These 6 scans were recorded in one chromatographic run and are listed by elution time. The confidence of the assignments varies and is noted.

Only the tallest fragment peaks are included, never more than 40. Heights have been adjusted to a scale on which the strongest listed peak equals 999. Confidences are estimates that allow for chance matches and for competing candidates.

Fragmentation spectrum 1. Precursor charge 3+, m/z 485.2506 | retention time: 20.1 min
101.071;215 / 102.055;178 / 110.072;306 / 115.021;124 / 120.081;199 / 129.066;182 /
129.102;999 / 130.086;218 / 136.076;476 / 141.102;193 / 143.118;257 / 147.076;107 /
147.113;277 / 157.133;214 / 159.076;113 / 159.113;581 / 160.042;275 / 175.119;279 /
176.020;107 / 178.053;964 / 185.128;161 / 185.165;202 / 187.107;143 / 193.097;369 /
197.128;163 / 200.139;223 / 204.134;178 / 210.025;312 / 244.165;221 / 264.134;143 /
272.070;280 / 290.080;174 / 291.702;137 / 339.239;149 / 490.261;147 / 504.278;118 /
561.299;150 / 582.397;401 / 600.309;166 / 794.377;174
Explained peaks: no assignments
Call: no reliable match

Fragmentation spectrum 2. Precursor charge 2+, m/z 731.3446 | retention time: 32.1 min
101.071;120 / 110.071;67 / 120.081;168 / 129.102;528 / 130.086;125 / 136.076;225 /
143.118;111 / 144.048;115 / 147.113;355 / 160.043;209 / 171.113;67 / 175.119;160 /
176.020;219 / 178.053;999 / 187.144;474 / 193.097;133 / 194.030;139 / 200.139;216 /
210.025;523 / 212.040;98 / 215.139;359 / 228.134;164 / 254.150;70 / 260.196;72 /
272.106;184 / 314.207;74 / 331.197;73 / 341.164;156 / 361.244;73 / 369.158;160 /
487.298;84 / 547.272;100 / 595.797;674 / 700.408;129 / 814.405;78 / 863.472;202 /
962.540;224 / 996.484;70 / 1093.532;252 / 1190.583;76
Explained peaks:
147.113	y(1) +K
260.196	y(2) +I
361.244	y(3) +T
996.484	y(8)
1093.532	y(9) +P
547.272	y(9)^2
1190.583	y(10) +P
595.797	y(10)^2
272.106	b(2) +C[Pyro-carbamidomethyl]K
369.158	b(3) +P
129.102	y(1)-H2O
130.086	y(1)-NH3
341.164	a(3)
101.071	immonium Q
120.081	immonium F
Call: C[Pyro-carbamidomethyl]KPPAC[Carbamidomethyl]FEQTIK
Chance of being right: 75%

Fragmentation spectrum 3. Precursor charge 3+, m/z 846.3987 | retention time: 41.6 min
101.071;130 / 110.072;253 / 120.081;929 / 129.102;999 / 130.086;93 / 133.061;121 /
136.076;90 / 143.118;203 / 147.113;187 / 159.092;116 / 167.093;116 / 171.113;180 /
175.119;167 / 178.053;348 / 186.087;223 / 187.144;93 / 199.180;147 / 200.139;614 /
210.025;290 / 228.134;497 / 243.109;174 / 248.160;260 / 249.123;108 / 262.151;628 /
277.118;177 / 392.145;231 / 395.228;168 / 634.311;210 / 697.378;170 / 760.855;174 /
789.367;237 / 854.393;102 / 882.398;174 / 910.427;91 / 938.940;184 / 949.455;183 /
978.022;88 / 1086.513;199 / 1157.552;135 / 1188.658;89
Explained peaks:
175.119	y(1) +R
634.311	y(4) +C[Carbamidomethyl]LW
949.455	y(7) +SID
1086.513	y(8) +H
1157.552	y(9) +A
789.367	y(12)^2 +PEH[Carbamidomethyl]
882.398	y(14)^2 +GE
938.940	y(15)^2 +L
171.113	b(2) +VA
143.118	a(2)
392.145	internal-FED
110.072	immonium H
120.081	immonium F
159.092	immonium W
Call: VAFEDVLGEPEH[Carbamidomethyl]AHSIDC[Carbamidomethyl]LWR
Chance of being right: 30%

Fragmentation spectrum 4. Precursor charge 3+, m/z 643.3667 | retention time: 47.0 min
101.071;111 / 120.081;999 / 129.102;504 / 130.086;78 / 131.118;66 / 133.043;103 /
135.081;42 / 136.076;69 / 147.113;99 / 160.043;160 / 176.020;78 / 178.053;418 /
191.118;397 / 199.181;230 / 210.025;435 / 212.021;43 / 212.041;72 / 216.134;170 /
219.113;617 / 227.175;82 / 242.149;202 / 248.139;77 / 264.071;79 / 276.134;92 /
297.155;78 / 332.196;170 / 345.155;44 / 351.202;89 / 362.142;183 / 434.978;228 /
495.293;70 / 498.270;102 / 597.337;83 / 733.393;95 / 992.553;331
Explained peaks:
147.113	y(1) +K
351.202	y(3) +GF
498.270	y(4) +F
597.337	y(5) +V
992.553	y(9)
219.113	b(2) +FA
332.196	b(3) +L
129.102	y(1)-H2O
130.086	y(1)-NH3
733.393	y(13)-NH3^2
191.118	a(2)
199.181	internal-LI-CO
216.134	internal-SK
227.175	internal-LI
242.149	internal-IQ
248.139	internal-QF-CO
276.134	internal-QF
297.155	internal-PAQ
495.293	internal-PAQVV
101.071	immonium Q
120.081	immonium F
Call: FALIQFSKPAQVVFGFK selected as M+1
Chance of being right: 90%
Molecular formula: C96H143N21O21
Matched intensity: 70%
Order taken from the database: F1-A2, I4-K8, P9-V12, G15-F16

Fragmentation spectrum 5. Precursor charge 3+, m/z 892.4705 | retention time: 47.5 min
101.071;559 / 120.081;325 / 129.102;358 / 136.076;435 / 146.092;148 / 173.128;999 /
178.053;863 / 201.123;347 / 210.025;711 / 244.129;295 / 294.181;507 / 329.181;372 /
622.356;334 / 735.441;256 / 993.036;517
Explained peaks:
294.181	y(2) +FK
622.356	y(6)
735.441	y(7) +L
993.036	y(18)^2
201.123	b(2) +SI
329.181	b(3) +Q
129.102	y(1)-H2O
173.128	a(2)
101.071	immonium Q
120.081	immonium F
Call: SIQC[Carbamidomethyl]SIPSDRDPNLEILLGGTIFK selected as M+2
Chance of being right: 90%
Molecular formula: C117H193N31O38S
Matched intensity: 65%
Order taken from the database: S1-I2, C4-I6, P7-L17, G19-I22, F23-K24

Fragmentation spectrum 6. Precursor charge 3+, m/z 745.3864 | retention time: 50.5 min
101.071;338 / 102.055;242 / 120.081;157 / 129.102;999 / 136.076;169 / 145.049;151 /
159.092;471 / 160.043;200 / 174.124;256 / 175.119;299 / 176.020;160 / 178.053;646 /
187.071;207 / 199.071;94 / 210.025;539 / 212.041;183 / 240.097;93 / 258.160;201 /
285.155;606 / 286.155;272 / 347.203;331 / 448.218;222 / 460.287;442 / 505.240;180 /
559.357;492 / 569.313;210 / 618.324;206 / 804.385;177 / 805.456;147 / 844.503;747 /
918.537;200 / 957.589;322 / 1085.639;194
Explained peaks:
175.119	y(1) +R
347.203	y(3) +TA
460.287	y(4) +L
559.357	y(5) +V
844.503	y(7) +VW
957.589	y(8) +I
1085.639	y(9) +Q
285.155	b(2) +[Carbamidomethyl]-VQ
448.218	b(3) +Y
505.240	b(4) +G
618.324	b(5) +L
804.385	b(7) +GE
129.102	a(1)
187.071	internal-GE
258.160	internal-VW-CO
286.155	internal-VW
101.071	immonium Q
102.055	immonium E
136.076	immonium Y
159.092	immonium W
Call: [Carbamidomethyl]-VQYGLGEDTEQIVWVLTAR
Chance of being right: 75%

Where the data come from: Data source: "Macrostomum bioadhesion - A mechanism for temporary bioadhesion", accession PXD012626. The sample was obtained from Macrostomum lignano. Footprint, tail tissue or PNA pull-down proteins reduced (DTT), alkylated (iodoacetamide), digested with trypsin, chymotrypsin, V8, LysC or LysN, ZipTip C18 cleanup; nano-HPLC C18 column coupled to Q Exactive. Recorded for this sample: strain: DV1; material: adhesive footprints. The proteins were cleaved with trypsin. Fragmentation by HCD; spectra measured on Q Exactive.